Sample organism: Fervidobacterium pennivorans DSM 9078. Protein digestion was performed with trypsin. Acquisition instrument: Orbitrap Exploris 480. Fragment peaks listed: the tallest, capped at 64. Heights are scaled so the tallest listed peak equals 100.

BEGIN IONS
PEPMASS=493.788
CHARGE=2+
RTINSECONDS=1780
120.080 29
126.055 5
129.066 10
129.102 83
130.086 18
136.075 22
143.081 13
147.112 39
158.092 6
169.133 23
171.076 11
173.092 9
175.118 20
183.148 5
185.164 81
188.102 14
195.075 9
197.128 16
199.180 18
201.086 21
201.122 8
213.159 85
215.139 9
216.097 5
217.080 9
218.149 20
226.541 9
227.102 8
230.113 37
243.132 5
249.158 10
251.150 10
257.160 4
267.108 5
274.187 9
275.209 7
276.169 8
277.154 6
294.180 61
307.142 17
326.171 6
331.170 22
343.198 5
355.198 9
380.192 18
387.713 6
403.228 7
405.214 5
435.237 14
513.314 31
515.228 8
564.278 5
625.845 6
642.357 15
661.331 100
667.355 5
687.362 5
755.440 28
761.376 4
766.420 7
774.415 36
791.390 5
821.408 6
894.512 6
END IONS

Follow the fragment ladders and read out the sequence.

The neutral mass is 985.561 Da for the 2+ precursor at m/z 493.788.

The y-ion series, read from the C-terminus, with a start of 19.018 (water plus a proton):
y1 147.112: +128.094 = K
y2 307.142: +160.030 = C(+57.02)
y3 435.237: +128.095 = K
y4 564.278: +129.041 = E
y5 661.331: +97.053 = P
y6 774.415: +113.084 = L/I
Between the last y ion and the whole peptide (MH+): 212.15 = a gap that may be L/I + V (this step gives no order)

Combined: [212.15 Da]LPEKC[Carbamidomethyl]K. These steps give only the mass of each gap. L is written for L/I.

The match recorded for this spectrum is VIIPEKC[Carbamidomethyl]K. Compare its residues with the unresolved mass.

Gap 212.15 -> VI (212.152)
Calculated mass 985.563 Da; observed 985.561 Da.

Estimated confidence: confident
Assignments: y1 = 147.112 | y2 = 307.142 | y3 = 435.237 | y4 = 564.278 | y5 = 661.331 | y5(2+) = 331.170 | y6 = 774.415 | y6(2+) = 387.713 | b2 = 213.159 | y1-H2O = 129.102 | y1-NH3 = 130.086 | a2 = 185.164 | internal PEK = 355.198 | internal PEKC[Carbamidomethyl] = 515.228